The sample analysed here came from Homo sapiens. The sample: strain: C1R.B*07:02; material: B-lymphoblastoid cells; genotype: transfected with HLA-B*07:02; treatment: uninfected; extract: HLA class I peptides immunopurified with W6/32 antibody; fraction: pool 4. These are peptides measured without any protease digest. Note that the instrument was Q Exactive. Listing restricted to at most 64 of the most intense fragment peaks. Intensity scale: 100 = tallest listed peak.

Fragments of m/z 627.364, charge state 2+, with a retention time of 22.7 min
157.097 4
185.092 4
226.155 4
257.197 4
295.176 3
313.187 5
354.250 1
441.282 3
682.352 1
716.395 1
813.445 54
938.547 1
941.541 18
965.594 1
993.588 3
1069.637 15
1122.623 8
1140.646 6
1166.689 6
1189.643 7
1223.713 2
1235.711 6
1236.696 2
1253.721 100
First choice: SPKKPGREIEL - 99%
Intensity explained: 90%
Taxon: Homo sapiens
Measured neutral mass: 1252.713 Da
Fragment annotation:
  1253.72 parent
  813.45 y7
  941.54 y8
  1069.64 y9
  1122.62 b10
  1166.69 y10
  313.19 b3
  185.09 b2
  157.10 a2
  226.16 internal PK
  257.20 internal KK
  441.28 b4
  993.59 b9
  295.18 b3-H2O
  682.35 internal PGREIE
  716.40 y6
  965.59 a9
  354.25 internal PKK